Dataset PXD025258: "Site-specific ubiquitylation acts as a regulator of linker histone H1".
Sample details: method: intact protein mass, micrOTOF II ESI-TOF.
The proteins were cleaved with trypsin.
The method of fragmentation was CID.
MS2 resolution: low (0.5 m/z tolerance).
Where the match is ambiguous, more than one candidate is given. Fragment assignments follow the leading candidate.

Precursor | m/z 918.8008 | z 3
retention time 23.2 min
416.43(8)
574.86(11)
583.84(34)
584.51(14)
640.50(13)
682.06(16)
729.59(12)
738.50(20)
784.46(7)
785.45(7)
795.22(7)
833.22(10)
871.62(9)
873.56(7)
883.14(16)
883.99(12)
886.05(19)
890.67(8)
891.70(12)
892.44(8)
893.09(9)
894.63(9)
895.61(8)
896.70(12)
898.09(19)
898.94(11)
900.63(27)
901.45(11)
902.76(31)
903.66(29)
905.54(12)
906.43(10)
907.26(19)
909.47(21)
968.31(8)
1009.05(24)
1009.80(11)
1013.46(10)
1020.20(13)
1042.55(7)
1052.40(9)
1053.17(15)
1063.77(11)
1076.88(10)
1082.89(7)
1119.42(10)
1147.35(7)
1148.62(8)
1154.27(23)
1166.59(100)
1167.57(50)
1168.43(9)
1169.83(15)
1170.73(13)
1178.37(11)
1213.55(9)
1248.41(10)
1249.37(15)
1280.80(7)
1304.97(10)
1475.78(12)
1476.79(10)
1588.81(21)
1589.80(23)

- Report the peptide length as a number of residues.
  The peptide has 27 residues.

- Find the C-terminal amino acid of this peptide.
  Lysine, i.e. K.

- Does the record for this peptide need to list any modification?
  Negative.

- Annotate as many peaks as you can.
  416.43 = y4 | 968.31 = y10 | 1166.59 = y12 | 583.84 = y12^2 | 640.50 = y13^2 | 1020.20 = y20^2 | 1063.77 = y21^2 | 1178.37 = y23^2 | 1213.55 = y24^2 | 1249.37 = y25^2 | 833.22 = y25^3 | 1119.42 = b11 | 682.06 = b13^2 | 1475.78 = b14 | 738.50 = b14^2 | 1588.81 = b15 | 795.22 = b15^2 | 1076.88 = b21^2 | 1248.41 = b25^2 | 1304.97 = b26^2 | 1052.40 = y11-NH3 | 1148.62 = y12-H2O | 873.56 = y17-H2O^2 | 729.59 = b14-H2O^2 | 1167.57 = y12 M+1 | 1476.79 = b14 M+1 | 1589.80 = b15 M+1

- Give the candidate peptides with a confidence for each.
  AWAATQSGAFKNEIIPTGGHDADGVLK
How sure: 99%

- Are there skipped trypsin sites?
  The number of missed sites is 1: after K11.

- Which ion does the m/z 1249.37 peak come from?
  The ion observed at m/z 1249.37 is y25^2. It represents the last 25 residues (AATQSGAFKNEIIPTGGHDADGVLK), charge 2+.